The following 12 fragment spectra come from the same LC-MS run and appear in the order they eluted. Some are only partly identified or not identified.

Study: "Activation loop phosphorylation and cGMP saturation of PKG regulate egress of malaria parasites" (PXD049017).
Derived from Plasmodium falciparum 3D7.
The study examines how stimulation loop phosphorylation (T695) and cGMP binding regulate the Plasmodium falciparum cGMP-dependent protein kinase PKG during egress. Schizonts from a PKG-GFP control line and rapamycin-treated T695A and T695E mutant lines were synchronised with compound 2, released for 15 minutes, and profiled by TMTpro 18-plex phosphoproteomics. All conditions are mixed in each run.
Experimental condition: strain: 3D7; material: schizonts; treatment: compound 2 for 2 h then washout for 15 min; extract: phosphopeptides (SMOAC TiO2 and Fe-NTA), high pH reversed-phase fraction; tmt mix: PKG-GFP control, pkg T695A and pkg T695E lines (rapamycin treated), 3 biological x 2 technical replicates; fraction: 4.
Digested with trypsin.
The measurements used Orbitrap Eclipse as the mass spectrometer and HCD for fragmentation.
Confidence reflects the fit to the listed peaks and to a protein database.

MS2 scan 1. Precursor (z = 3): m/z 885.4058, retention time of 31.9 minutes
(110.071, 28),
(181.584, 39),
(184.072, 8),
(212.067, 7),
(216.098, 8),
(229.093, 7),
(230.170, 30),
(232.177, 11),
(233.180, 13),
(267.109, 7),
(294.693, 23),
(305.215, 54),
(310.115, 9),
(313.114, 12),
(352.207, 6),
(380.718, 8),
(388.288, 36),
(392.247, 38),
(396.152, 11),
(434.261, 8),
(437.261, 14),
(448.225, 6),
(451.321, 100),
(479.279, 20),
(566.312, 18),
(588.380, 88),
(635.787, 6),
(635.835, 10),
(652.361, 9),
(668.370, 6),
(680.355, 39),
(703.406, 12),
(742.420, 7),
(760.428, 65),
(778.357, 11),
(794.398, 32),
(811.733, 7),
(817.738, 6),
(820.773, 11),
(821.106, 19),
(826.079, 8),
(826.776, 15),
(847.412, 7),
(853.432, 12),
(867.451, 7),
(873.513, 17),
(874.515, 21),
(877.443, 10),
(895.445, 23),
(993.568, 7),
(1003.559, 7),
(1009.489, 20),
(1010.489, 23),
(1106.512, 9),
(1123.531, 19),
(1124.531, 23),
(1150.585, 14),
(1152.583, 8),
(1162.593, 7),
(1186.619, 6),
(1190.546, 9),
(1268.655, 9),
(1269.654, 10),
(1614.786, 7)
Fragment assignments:
mz,ion
451.321,y1
588.380,y2
294.693,y2++
703.406,y3
352.207,y3++
760.428,y4
380.718,y4++
873.513,y5
437.261,y5++
392.247,b1
479.279,b2
566.312,b3
680.355,b4
794.398,b5
895.445,b6
1009.489,b7
1123.531,b8
742.420,y4-H2O
877.443,b6-H2O
1106.512,b8-NH3
652.361,a4
867.451,a6
216.098,int NT
229.093,int NN
310.115,int GDH
110.071,Imm-H
305.215,whole tag
1010.489,b7 isotope
1124.531,b8 isotope
Top hit: [+304.2071]-SSSNNTNNM[+15.9949]TS[+79.9663]NEIGDHK[+304.2071]
Estimated confidence: about even, 55%
Lower-ranked matches: [+304.2071]-SSSNNTNNM[+15.9949]T[+79.9663]SNEIGDHK[+304.2071] [about even, 40%]
These differ only in where the modification sits.

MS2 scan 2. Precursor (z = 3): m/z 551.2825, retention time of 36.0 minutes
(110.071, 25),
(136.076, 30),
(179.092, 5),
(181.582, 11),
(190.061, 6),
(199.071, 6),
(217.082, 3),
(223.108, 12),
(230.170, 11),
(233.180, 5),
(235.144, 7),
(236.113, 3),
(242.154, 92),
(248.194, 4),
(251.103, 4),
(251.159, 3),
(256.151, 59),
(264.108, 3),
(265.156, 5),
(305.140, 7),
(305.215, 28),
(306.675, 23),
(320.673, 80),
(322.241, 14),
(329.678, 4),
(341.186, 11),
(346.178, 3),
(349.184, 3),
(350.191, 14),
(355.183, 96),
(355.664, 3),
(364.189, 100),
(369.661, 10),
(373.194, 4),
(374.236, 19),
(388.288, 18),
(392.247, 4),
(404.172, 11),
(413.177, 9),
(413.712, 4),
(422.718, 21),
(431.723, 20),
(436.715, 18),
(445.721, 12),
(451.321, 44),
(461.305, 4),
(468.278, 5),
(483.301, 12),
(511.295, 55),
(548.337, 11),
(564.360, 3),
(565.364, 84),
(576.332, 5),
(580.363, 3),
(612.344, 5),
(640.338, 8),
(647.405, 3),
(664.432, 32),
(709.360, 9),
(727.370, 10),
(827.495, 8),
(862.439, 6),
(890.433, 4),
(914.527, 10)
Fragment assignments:
mz,ion
451.321,y1
565.364,y2
664.432,y3
827.495,y4
914.527,y5
305.140,b2++
369.661,b3++
413.177,b4++
548.337,y2-NH3
647.405,y3-NH3
511.295,b2-H3PO4
256.151,b2-H3PO4++
640.338,b3-H3PO4
320.673,b3-H3PO4++
727.370,b4-H3PO4
364.189,b4-H3PO4++
404.172,b4-H2O++
890.433,b5-H3PO4
445.721,b5-H3PO4++
199.071,int ES-H2O
217.082,int ES
223.108,int SY-CO
251.103,int SY
110.071,Imm-H
136.076,Imm-Y
305.215,whole tag
Top hit: [+304.2071]-S[+79.9663]HESYVNK[+304.2071]
Estimated confidence: almost certain, 99%
Lower-ranked matches: none in contention
Mods: a TMTpro tag on the N-terminus, phosphorylation on S1 and a TMTpro tag on K8
Mass error: -0.4 ppm

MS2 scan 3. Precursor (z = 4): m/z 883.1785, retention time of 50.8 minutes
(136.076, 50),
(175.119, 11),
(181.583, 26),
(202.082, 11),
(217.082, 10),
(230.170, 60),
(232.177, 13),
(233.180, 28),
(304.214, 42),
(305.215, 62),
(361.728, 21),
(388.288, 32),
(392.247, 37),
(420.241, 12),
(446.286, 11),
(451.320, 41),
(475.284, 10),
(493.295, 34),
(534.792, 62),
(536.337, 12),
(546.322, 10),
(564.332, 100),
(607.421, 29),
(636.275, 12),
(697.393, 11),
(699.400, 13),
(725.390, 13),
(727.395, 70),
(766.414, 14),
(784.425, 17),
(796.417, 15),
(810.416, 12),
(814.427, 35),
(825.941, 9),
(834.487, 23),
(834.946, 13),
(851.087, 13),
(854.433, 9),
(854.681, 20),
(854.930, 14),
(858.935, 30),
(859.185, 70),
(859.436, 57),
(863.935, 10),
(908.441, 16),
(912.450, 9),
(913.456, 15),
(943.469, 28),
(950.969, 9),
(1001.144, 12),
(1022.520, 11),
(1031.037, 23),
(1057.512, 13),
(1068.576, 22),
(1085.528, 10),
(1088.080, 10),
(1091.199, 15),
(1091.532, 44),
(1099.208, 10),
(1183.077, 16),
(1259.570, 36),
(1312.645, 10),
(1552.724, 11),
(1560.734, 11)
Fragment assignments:
mz,ion
451.320,y1
607.421,y2
304.214,y2++
361.728,y3++
392.247,b1
493.295,b2
564.332,b3
727.395,b4
814.427,b5
943.469,b6
1057.512,b7
1259.570,b9
1068.576,y6-H3PO4
534.792,y6-H3PO4++
1312.645,y8-H3PO4
913.456,y9-NH3++
1560.734,y21-H2O++
475.284,b2-H2O
546.322,b3-H2O
796.417,b5-H2O
536.337,a3
699.400,a4
202.082,int NS
217.082,int SE
136.076,Imm-Y
305.215,whole tag
Top hit: [+304.2071]-STAYSENSDISNNK[+304.2071]EDYNS[+79.9663]DRK[+304.2071]
Estimated confidence: almost certain, 99%
Lower-ranked matches: none in contention
Mods: a TMTpro tag on the N-terminus, a TMTpro tag on K14, phosphorylation on S19 and a TMTpro tag on K22
Mass error: +0.6 ppm

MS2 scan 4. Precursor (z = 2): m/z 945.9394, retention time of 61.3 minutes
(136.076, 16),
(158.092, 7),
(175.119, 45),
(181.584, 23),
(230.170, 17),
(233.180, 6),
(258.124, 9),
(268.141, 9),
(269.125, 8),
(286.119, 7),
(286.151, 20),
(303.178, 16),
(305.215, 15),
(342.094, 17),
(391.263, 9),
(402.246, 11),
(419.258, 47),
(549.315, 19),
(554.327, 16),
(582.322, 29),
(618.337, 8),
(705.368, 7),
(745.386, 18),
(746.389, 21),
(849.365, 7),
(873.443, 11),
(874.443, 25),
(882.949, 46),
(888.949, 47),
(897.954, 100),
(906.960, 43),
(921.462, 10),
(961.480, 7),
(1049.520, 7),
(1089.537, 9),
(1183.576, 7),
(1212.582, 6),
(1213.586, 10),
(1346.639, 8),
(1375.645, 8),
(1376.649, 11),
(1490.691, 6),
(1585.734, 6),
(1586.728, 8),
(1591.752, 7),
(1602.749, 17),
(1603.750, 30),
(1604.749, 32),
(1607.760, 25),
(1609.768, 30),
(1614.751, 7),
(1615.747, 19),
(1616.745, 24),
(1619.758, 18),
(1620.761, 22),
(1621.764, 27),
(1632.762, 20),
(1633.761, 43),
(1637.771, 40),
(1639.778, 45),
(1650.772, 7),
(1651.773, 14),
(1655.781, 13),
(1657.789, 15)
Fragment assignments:
mz,ion
175.119,y1
303.178,y2
402.246,y3
549.315,y4
419.258,b1
582.322,b2
745.386,b3
873.443,b4
158.092,y1-NH3
286.151,y2-NH3
618.337,y5-H3PO4
705.368,y6-H3PO4
391.263,a1
554.327,a2
136.076,Imm-Y
305.215,whole tag
Top hit: [+304.2071]-NYYQSQSS[+79.9663]FVQR
Estimated confidence: highly likely, 85%
Lower-ranked matches: [+304.2071]-NYYQSQS[+79.9663]SFVQR [less likely, 10%]
These differ only in where the modification sits.
Mods: a TMTpro tag on the N-terminus and phosphorylation on S8
Mass error: +0.5 ppm

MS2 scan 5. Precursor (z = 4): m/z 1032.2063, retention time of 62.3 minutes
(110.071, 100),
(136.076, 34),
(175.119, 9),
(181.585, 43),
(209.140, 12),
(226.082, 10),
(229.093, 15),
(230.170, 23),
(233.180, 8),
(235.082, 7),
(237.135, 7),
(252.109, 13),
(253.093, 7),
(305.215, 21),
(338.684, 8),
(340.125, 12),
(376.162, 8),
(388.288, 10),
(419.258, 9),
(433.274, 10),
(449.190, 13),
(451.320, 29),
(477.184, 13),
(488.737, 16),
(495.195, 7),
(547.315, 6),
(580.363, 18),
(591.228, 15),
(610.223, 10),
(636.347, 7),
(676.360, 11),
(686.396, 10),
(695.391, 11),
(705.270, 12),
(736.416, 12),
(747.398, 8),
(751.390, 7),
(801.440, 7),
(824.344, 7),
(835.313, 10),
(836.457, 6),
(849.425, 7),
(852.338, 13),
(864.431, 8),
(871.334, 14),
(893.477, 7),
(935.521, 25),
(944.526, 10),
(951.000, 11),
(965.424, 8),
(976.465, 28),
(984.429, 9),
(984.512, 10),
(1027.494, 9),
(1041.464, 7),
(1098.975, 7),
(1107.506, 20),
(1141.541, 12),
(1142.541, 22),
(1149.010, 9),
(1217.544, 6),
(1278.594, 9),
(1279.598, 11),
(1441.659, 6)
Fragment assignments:
mz,ion
451.320,y1
580.363,y2
695.391,y3
736.416,y8++
836.457,y10++
893.477,y11++
226.082,b2-H3PO4
340.125,b3-H3PO4
477.184,b4-H3PO4
591.228,b5-H3PO4
705.270,b6-H3PO4
852.338,b7-H3PO4
965.424,b8-H3PO4
376.162,int NNF
110.071,Imm-H
136.076,Imm-Y
305.215,whole tag
Top hit: [+42.0106]-S[+79.9663]NNHNNFIYC[+57.0215]SGTEDDHVNNAETGGK[+304.2071]EDEK[+304.2071]
Estimated confidence: highly likely, 90%
Lower-ranked matches: none in contention
Mods: acetylation on the N-terminus, phosphorylation on S1, carbamidomethylation on C10, a TMTpro tag on K26 and a TMTpro tag on K30
Mass error: +0.5 ppm

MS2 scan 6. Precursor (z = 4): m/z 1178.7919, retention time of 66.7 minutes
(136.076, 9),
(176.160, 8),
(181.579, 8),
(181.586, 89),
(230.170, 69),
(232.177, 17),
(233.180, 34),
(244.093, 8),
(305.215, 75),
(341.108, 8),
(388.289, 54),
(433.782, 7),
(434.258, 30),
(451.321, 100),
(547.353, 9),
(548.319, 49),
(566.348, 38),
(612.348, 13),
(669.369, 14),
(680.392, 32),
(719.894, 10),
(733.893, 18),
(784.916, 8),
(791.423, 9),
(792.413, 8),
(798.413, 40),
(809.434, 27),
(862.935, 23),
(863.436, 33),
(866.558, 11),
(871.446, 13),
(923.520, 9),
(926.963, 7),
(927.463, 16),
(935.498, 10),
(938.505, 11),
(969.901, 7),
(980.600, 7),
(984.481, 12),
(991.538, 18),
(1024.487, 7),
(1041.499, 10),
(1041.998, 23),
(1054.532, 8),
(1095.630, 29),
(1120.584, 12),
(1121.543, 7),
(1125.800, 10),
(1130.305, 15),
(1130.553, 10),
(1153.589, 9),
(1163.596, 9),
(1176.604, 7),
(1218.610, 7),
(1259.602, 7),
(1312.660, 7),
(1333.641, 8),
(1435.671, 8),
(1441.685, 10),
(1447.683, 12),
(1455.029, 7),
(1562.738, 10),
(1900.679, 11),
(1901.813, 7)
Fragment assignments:
mz,ion
451.321,y1
566.348,y2
680.392,y3
809.434,y4
434.258,b1
866.558,b2
433.782,b2++
980.600,b3
1095.630,b4
548.319,b4++
612.348,b5++
669.369,b6++
733.893,b7++
798.413,b8++
862.935,b9++
926.963,b10++
1041.499,b12++
791.423,y4-H2O
792.413,y4-NH3
991.538,y6-H3PO4
1120.584,y7-H3PO4
244.093,int DQ
547.353,int K[+304.2071]N
305.215,whole tag
863.436,b9++ isotope
927.463,b10++ isotope
1041.998,b12++ isotope
Top hit: [+304.2071]-EK[+304.2071]NDQNEEEQNDEPTNK[+304.2071]NS[+79.9663]EEES[+79.9663]IENDK[+304.2071]
Estimated confidence: more likely than not, 65%
Lower-ranked matches: [+304.2071]-EK[+304.2071]NDQNEEEQNDEPT[+79.9663]NK[+304.2071]NSEEES[+79.9663]IENDK[+304.2071] [less likely, 30%]
These differ only in where the modification sits.

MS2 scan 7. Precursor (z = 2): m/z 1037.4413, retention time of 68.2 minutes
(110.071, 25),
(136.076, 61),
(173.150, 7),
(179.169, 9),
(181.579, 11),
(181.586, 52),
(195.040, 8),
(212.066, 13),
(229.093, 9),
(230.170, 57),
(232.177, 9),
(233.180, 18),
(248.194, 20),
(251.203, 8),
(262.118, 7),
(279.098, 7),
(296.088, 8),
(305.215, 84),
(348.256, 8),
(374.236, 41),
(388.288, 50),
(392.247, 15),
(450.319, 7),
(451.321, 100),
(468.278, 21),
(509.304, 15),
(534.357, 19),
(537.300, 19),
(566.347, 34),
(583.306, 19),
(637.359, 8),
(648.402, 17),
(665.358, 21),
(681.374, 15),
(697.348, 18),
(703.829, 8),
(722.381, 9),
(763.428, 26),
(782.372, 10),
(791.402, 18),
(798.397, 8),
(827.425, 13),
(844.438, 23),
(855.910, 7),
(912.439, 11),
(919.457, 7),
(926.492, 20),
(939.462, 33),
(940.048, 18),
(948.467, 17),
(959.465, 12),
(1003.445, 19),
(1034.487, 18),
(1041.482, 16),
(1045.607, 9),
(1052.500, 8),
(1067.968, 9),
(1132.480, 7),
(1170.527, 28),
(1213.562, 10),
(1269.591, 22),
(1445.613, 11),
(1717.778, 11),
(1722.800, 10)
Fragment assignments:
mz,ion
451.321,y1
566.347,y2
681.374,y3
844.438,y4
959.465,y5
1213.562,y8-H3PO4
537.300,b2-H3PO4
665.358,b3-H3PO4
722.381,b4-H3PO4
136.076,Imm-Y
305.215,whole tag
Top hit: [+304.2071]-S[+79.9663]YQGS[+79.9663]QDYDDK[+304.2071]
Estimated confidence: almost certain, 99%
Lower-ranked matches: none in contention
Mods: a TMTpro tag on the N-terminus, phosphorylation on S1, phosphorylation on S5 and a TMTpro tag on K11
Mass error: +2.6 ppm

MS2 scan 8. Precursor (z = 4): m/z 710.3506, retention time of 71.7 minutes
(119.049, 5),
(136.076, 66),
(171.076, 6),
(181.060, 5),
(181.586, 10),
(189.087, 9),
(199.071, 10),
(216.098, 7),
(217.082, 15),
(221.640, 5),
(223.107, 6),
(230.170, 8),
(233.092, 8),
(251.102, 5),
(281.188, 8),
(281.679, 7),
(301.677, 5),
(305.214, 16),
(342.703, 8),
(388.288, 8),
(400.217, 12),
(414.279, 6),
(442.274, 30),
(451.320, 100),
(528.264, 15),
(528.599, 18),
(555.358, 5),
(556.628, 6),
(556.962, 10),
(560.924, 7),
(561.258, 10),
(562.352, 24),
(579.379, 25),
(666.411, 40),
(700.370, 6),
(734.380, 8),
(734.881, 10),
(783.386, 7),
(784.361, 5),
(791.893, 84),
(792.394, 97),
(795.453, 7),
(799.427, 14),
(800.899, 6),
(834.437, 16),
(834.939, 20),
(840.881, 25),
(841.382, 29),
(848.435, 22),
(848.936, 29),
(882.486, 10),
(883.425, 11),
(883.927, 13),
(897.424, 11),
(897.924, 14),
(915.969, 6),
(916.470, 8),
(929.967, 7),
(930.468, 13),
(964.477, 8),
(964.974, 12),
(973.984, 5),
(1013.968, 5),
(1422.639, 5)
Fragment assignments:
mz,ion
451.320,y1
579.379,y2
666.411,y3
795.453,y4
882.486,y5
442.274,b1
221.640,b1++
555.358,b2
342.703,b3++
799.427,b4
400.217,b4++
840.881,b11++
560.924,b11+++
897.424,b12++
562.352,y2-NH3
281.679,y2-NH3++
734.380,b10-H3PO4++
791.893,b11-H3PO4++
848.435,b12-H3PO4++
929.967,b13-H3PO4++
414.279,a1
189.087,int SE-CO
199.071,int SE-H2O
216.098,int SQ
217.082,int SE
223.107,int YS-CO
233.092,int YS-H2O
251.102,int YS
136.076,Imm-Y
305.214,whole tag
561.258,b11+++ isotope
734.881,b10-H3PO4++ isotope
792.394,b11-H3PO4++ isotope
841.382,b11++ isotope
848.936,b12-H3PO4++ isotope
897.924,b12++ isotope
930.468,b13-H3PO4++ isotope
Top hit: [+304.2071]-HLEDLERS[+79.9663]NSDIYSESQK[+304.2071]
Estimated confidence: about even, 50%
Lower-ranked matches: [+304.2071]-HLEDLERSNS[+79.9663]DIYSESQK[+304.2071] [about even, 50%]
These differ only in where the modification sits.

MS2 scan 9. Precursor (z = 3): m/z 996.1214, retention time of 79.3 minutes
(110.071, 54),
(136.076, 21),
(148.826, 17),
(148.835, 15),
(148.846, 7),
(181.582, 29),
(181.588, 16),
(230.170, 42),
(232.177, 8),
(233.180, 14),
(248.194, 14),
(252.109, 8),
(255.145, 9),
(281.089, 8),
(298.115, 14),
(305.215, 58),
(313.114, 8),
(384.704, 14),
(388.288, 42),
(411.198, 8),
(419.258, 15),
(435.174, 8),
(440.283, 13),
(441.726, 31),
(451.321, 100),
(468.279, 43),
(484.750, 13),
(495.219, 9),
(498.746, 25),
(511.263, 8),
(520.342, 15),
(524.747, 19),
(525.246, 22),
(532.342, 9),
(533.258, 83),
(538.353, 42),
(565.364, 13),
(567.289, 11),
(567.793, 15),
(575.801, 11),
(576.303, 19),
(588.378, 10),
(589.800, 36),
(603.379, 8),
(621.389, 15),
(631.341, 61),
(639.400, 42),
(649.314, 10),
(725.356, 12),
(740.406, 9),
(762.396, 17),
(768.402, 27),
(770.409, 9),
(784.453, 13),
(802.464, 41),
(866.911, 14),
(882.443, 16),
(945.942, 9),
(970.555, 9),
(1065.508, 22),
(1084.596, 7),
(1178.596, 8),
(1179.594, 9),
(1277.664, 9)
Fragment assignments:
mz,ion
451.321,y1
538.353,y2
639.400,y3
802.464,y4
468.279,b1
631.341,b2
768.402,b3
384.704,b3++
882.443,b4
441.726,b4++
498.746,b5++
520.342,y2-H2O
621.389,y3-H2O
784.453,y4-H2O
970.555,y6-H3PO4
1084.596,y7-H3PO4
1065.508,b6-H3PO4
533.258,b6-H3PO4++
1178.596,b7-H3PO4
589.800,b7-H3PO4++
1277.664,b8-H3PO4
725.356,b10-H3PO4++
440.283,a1
740.406,a3
252.109,int HN
281.089,int S[+79.9663]I
110.071,Imm-H
136.076,Imm-Y
305.215,whole tag
1179.594,b7-H3PO4 isotope
Top hit: [+304.2071]-YYHNNS[+79.9663]IVGDQENS[+79.9663]VYTSK[+304.2071]
Estimated confidence: almost certain, 99%
Lower-ranked matches: none in contention
Mods: a TMTpro tag on the N-terminus, phosphorylation on S6, phosphorylation on S14 and a TMTpro tag on K19
Mass error: -0.7 ppm

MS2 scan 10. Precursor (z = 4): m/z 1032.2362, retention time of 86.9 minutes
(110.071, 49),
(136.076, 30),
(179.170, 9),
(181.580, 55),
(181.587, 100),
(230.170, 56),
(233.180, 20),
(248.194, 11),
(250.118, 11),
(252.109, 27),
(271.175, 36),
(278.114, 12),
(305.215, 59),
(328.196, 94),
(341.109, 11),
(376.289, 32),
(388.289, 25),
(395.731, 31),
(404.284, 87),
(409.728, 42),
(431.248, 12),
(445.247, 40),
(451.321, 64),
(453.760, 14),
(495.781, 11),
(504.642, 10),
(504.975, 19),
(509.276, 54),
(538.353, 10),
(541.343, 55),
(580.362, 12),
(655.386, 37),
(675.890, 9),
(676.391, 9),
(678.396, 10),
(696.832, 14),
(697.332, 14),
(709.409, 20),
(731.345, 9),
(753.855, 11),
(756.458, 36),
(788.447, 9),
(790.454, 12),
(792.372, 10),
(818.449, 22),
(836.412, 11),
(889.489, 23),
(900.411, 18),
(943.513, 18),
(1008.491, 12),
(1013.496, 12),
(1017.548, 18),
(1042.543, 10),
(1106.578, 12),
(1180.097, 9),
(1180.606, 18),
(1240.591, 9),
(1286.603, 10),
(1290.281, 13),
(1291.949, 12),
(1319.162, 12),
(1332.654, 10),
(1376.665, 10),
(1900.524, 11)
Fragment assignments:
mz,ion
451.321,y1
580.362,y2
709.409,y3
756.458,y7++
504.642,y7+++
404.284,b1
541.343,b2
271.175,b2++
655.386,b3
328.196,b3++
818.449,b4
409.728,b4++
889.489,b5
445.247,b5++
1017.548,b6
509.276,b6++
696.832,b9++
753.855,b10++
1106.578,y13-H3PO4++
1180.097,y14-H3PO4++
900.411,b12-NH3++
376.289,a1
790.454,a4
250.118,int NY-CO
252.109,int HN
278.114,int NY
110.071,Imm-H
136.076,Imm-Y
305.215,whole tag
697.332,b9++ isotope
1180.606,y14-H3PO4++ isotope
Top hit: [+304.2071]-VHNYAQMEDNYFET[+79.9663]DEEDK[+304.2071]RVDEEK[+304.2071]
Estimated confidence: highly likely, 85%
Lower-ranked matches: [+304.2071]-VHNYAQMEDNY[+79.9663]FETDEEDK[+304.2071]RVDEEK[+304.2071] [less likely, 10%]
These differ only in where the modification sits.
Mods: a TMTpro tag on the N-terminus, phosphorylation on T14, a TMTpro tag on K19 and a TMTpro tag on K25
Mass error: +0.6 ppm

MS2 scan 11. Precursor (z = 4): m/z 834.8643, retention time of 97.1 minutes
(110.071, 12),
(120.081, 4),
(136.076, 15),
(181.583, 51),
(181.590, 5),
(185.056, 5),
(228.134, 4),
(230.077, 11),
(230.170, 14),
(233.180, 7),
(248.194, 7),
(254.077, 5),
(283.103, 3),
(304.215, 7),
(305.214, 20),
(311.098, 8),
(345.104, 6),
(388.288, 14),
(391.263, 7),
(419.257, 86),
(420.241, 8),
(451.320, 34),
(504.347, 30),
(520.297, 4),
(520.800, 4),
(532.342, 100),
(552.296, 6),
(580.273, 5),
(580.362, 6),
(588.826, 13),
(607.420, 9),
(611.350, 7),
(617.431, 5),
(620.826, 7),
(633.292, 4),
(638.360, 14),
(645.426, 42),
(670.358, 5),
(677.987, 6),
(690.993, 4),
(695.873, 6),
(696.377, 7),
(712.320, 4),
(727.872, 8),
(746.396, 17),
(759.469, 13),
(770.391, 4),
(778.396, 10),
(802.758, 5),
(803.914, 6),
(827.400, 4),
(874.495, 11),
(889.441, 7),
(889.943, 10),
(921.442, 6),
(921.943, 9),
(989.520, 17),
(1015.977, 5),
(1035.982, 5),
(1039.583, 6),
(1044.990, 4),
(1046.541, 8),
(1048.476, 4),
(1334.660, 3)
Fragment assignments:
mz,ion
451.320,y1
607.420,y2
304.215,y2++
552.296,y6++
620.826,y7++
670.358,y8++
727.872,y9++
778.396,y10++
921.442,y13++
419.257,b1
532.342,b2
645.426,b3
759.469,b4
874.495,b5
989.520,b6
1046.541,b7
1039.583,y6-CH4SO
520.297,y6-CH4SO++
588.826,y7-CH4SO++
638.360,y8-CH4SO++
695.873,y9-CH4SO++
746.396,y10-CH4SO++
827.400,y11-NH3++
889.441,y13-CH4SO++
391.263,a1
504.347,a2
617.431,a3
228.134,int LN
230.077,int ND
345.104,int NDD
110.071,Imm-H
120.081,Imm-F
305.214,whole tag
520.800,y6-CH4SO++ isotope
696.377,y9-CH4SO++ isotope
889.943,y13-CH4SO++ isotope
921.943,y13++ isotope
Top hit: [+304.2071]-NILNDDGS[+79.9663]S[+79.9663]DGNDTDVHSM[+15.9949]FDRK[+304.2071]
Estimated confidence: almost certain, 98%
Lower-ranked matches: none in contention
Mods: a TMTpro tag on the N-terminus, phosphorylation on S8, phosphorylation on S9, oxidation on M19 and a TMTpro tag on K23
Mass error: -0.6 ppm

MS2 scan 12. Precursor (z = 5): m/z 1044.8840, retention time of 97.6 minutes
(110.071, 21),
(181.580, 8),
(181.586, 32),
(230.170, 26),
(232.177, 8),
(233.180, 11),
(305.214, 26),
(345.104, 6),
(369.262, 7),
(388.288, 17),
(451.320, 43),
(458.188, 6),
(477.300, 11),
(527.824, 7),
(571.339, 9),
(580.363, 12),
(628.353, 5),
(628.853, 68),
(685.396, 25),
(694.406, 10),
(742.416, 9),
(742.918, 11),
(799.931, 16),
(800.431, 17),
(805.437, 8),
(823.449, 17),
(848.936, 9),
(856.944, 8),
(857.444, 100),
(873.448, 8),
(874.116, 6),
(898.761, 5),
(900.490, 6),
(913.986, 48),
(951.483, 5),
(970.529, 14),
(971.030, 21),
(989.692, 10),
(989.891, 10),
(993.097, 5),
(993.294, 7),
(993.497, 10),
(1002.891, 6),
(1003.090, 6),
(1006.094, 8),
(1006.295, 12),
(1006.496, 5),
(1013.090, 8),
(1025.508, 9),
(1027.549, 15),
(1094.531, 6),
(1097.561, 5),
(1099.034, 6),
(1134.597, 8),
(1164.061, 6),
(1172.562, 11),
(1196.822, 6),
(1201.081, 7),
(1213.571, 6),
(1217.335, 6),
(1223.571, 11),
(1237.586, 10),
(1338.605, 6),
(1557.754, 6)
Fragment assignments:
mz,ion
451.320,y1
580.363,y2
694.406,y3
823.449,y4
1025.508,y6
369.262,b1++
477.300,b3++
527.824,b4++
571.339,b5++
628.853,b6++
685.396,b7++
742.416,b8++
799.931,b9++
857.444,b10++
913.986,b11++
970.529,b12++
1027.549,b13++
1134.597,b15++
805.437,y4-H2O
1094.531,y7-H3PO4
1223.571,y8-H3PO4
1338.605,y9-H3PO4
848.936,b10-NH3++
345.104,int NDD
458.188,int DIND
110.071,Imm-H
305.214,whole tag
742.918,b8++ isotope
800.431,b9++ isotope
971.030,b12++ isotope
Top hit: [+304.2071]-K[+304.2071]SETSDINDDLINVDM[+15.9949]HEFS[+79.9663]NNEK[+304.2071]DES[+79.9663]SDENEK[+304.2071]
Estimated confidence: highly likely, 95%
Lower-ranked matches: none in contention
Mods: a TMTpro tag on the N-terminus, a TMTpro tag on K1, oxidation on M16, phosphorylation on S20, a TMTpro tag on K24, phosphorylation on S27 and a TMTpro tag on K33
Mass error: +0.7 ppm